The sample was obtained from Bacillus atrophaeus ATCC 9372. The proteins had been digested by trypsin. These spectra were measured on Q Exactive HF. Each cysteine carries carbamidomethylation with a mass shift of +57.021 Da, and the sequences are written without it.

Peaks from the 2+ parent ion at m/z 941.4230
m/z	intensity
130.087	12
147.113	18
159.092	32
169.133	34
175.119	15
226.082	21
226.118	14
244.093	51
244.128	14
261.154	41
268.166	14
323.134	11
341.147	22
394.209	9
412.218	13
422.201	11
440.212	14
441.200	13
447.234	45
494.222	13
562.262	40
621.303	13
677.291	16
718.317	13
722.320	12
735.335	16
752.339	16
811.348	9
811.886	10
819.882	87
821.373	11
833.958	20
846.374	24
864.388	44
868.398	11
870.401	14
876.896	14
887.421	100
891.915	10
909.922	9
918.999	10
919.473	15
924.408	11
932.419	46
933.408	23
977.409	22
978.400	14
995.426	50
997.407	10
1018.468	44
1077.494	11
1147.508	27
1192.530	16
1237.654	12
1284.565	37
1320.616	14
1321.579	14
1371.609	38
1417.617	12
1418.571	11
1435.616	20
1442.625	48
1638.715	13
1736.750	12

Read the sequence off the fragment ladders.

The precursor, m/z 941.4230 with charge state 2+, has neutral mass 1880.831 Da.

With water plus a proton (19.018) as the starting point, the y ladder from the C-terminus reads:
y1 147.113: +128.095 = K
y2 261.154: +114.041 = N
y3 447.234: +186.080 = W
y4 562.262: +115.028 = D
y5 677.291: +115.029 = D
y7 887.421: +210.130 = possibly L/I + P (order not shown)
y8 1018.468: +131.047 = M
y9 1147.508: +129.040 = E
y10 1284.565: +137.057 = H
y11 1371.609: +87.044 = S
From: last y ion; to: whole peptide (MH+); difference: 510.23 = a gap, not read here

For the b series, read from the N-terminus and start from a proton (1.007):
b2 244.093: +243.086 = possibly D + Q, or E + N, or G + W (order not shown)
b3 341.147: +97.054 = P
b4 440.212: +99.065 = V
b? 735.335: +295.123 = a gap, not read here
b? 864.388: +129.053 = E
b? 995.426: +131.038 = M
b? 1435.616: +440.190 = a gap, not read here
Step from the last b ion to MH+ less water: 428.21 = a gap, not read here

Given the precursor mass, the b ion at 440.212 and the y ion at 1371.609 break bonds that are 71.03 apart: A

The steps fix [243.086 Da]PVASHEM[210.130 Da]DDWNK, where a mass stands for residues that they leave open.

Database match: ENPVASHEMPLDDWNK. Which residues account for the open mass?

Gap 243.086 -> EN (243.086)
Gap 210.130 -> PL (210.137)
The peptide's calculated mass is 1880.836 Da.

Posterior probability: 0.99
Matched peaks: {"y7": 887.42, "y14(2+)": 819.88, "b2": 244.09, "b9": 995.43, "y12": 1442.63, "p-H2O(2+)": 932.42, "y3": 447.23, "b8": 864.39, "y8": 1018.47, "y2": 261.15, "y4": 562.26, "y11": 1371.61, "y10": 1284.57, "W immonium": 159.09, "y9": 1147.51, "b8-H2O": 846.37, "b9-H2O": 977.41, "b3": 341.15, "b2-H2O": 226.08, "b13": 1435.62, "y1": 147.11, "b7": 735.34, "y5": 677.29, "y7-NH3": 870.40, "b4": 440.21, "PVA internal": 268.17, "y15(2+)": 876.90, "b9-NH3": 978.40, "y2-NH3": 244.13, "PVASHE internal": 621.30, "PLDD internal": 441.20, "b13(2+)": 718.32, "a4": 412.22, "b5-NH3": 494.22, "y1-NH3": 130.09, "b13-H2O": 1417.62, "b4-H2O": 422.20, "b13-NH3": 1418.57, "y15-NH3(2+)": 868.40, "b3-H2O": 323.13, "b14(2+)": 811.35}